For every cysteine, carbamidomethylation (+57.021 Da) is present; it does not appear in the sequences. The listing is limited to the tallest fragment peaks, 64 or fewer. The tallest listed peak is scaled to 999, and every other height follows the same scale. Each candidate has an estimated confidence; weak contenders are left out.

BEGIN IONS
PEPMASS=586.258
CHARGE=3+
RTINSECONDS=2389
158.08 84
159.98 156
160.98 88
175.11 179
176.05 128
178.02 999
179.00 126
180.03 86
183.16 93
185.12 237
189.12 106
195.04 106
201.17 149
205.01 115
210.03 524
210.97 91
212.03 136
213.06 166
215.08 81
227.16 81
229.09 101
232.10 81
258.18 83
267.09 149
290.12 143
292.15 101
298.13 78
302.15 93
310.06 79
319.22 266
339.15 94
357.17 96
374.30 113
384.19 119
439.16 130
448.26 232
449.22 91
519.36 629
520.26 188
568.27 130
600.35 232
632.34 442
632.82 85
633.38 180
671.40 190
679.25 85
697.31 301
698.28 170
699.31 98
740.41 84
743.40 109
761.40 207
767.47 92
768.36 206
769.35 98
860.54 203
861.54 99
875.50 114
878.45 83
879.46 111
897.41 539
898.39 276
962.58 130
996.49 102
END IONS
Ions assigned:
y1: 175.11
y2: 232.10
y3: 319.22
y4: 448.26
y5: 519.36
y6: 632.34
y7: 761.40
y8: 860.54
b2: 267.09
b4: 439.16
b5: 568.27
b6: 697.31
b7: 768.36
b8: 897.41
b9: 996.49
y3-NH3: 302.15
y7-H2O: 743.40
b6-H2O: 679.25
y5 M+1: 520.26
b6 M+1: 698.28
b7 M+1: 769.35
y8 M+1: 861.54
b8 M+1: 898.39
Putative IDs:
- HEGDEEAEVELAESGR (0.99)
Modifications: none | Formula: C70H109N21O32 | Cleavages seen: 13 of 15 | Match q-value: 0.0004 | Measured neutral mass: 1755.752 Da | Order not fixed by the main ion series: H1-E2, G3-D4

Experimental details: Peptides were generated by digestion with trypsin. Fragmentation: HCD. Expect fragment mass errors of up to 0.5 m/z.